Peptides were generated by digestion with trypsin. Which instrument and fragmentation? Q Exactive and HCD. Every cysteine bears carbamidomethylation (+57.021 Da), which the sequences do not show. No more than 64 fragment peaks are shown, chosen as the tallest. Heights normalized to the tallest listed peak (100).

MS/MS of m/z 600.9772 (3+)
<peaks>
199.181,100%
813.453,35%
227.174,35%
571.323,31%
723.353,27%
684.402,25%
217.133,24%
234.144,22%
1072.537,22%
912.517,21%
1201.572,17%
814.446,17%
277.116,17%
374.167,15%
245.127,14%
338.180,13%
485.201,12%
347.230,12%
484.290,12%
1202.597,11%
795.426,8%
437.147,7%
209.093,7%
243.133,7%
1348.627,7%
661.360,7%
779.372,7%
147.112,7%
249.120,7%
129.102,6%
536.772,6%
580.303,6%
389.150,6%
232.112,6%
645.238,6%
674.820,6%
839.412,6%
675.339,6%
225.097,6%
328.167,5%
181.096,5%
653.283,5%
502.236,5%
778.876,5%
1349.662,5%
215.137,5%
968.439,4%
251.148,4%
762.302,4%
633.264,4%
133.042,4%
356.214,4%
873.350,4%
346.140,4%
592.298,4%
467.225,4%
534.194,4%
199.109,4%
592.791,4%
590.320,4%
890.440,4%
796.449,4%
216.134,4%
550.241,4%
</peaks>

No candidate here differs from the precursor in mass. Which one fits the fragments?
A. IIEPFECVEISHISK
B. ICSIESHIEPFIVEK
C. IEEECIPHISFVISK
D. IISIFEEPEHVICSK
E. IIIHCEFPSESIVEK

Candidate A, IIEPFECVEISHISK. The b and y ions that match come to 15 for A, 1 for B, 4 for C, 3 for D and 2 for E.

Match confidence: confident, 99%
Ion assignments: a_2 (199.181); y_7 (813.453); b_2 (227.174); y_5 (571.323); y_12^2+ (723.353); y_6 (684.402); internal PF-CO (217.133); y_2 (234.144); y_9 (1072.537); y_8 (912.517); y_10 (1201.572); internal FE (277.116); internal EPF (374.167); internal PF (245.127); internal ISH (338.180); y_3 (347.230); y_4 (484.290); y_7-H2O (795.426); internal FEC (437.147); internal IE (243.133); y_13-NH3^2+ (779.372); y_1 (147.112); internal FE-CO (249.120); y_1-H2O (129.102); y_9^2+ (536.772); internal ECV (389.150); y_11^2+ (674.820); internal SH (225.097); y_13-H2O^2+ (778.876); internal IE-CO (215.137); internal HI (251.148); internal PFECV (633.264); imm(C(cam)) (133.042); b_3 (356.214); y_10-H2O^2+ (592.298); internal EISH (467.225); y_10-NH3^2+ (592.791); y_2-H2O (216.134)